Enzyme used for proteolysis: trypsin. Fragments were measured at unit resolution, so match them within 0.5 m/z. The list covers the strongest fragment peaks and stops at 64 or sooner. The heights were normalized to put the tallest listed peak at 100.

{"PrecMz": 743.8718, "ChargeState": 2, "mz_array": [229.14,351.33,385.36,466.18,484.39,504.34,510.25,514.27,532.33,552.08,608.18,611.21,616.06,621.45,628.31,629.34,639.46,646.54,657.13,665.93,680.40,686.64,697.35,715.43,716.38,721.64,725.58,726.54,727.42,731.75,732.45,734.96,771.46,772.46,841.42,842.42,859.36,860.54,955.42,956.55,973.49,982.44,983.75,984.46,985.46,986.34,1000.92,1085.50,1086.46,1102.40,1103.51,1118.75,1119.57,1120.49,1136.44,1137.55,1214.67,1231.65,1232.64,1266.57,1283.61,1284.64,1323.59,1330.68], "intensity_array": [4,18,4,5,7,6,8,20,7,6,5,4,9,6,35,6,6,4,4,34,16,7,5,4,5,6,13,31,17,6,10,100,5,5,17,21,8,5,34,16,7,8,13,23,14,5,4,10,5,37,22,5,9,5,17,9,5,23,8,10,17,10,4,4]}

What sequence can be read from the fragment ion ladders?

Taking the precursor at m/z 743.8718 with its charge of 2+, we get a neutral mass of 1485.729 Da.

y ions: C-terminus first, starting mass water plus a proton (19.018):
y? 351.33: +332.31 = an unassigned stretch
y? 628.31: +276.98 = a gap (could be N + Y, in either order)
y? 727.42: +99.11 = V
y? 841.42: +114.00 = N
y? 955.42: +114.00 = N
y? 1102.40: +146.98 = F
y? 1231.65: +129.25 = E
y? 1330.68: +99.03 = V
Last y ion to whole peptide (MH+): 156.06 = a gap (could be R, or G + V, in either order)

b series, N-terminal residue first, counted from a proton (1.007):
b? 385.36: +384.35 = an unassigned stretch
b? 532.33: +146.97 = F
b? 859.36: +327.03 = an unassigned stretch
b? 973.49: +114.13 = N
b? 1136.44: +162.95 = Y
b? 1283.61: +147.17 = F
Remainder from the last b ion to MH+ minus water: 185.12 = a gap (could be A + N, or G + K/Q, in either order)

Result: <156.06>VEFNNVNYF<185.12>, incomplete where a mass is shown.

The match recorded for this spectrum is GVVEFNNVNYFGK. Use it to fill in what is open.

156.06: GV, 156.090 by calculation
185.12: GK, 185.116 by calculation
Peptide mass: 1485.725 Da (calculated).

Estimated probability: 99%
Peak labels: 351.33 [y3+]; 628.31 [y5+]; 727.42 [y6+]; 841.42 [y7+]; 955.42 [y8+]; 1102.40 [y9+]; 1231.65 [y10+]; 1330.68 [y11+]; 665.93 [y11++]; 715.43 [y12++]; 385.36 [b4+]; 532.33 [b5+]; 859.36 [b8+]; 973.49 [b9+]; 1136.44 [b10+]; 1283.61 [b11+]; 611.21 [y5-NH3+]; 1085.50 [y9-NH3+]; 842.42 [b8-NH3+]; 1119.57 [b10-NH3+]; 1266.57 [b11-NH3+]; 1323.59 [b12-NH3+]; 504.34 [a5+]; 514.27 [y4+ or b5-H2O+]; 734.96 [precursor-H2O++]; 860.54 [b8+ 13C]; 956.55 [y8+ 13C]; 1086.46 [y9-NH3+ 13C]; 1103.51 [y9+ 13C]; 1120.49 [b10-NH3+ 13C]; 1137.55 [b10+ 13C]; 1232.64 [y10+ 13C]; 1284.64 [b11+ 13C]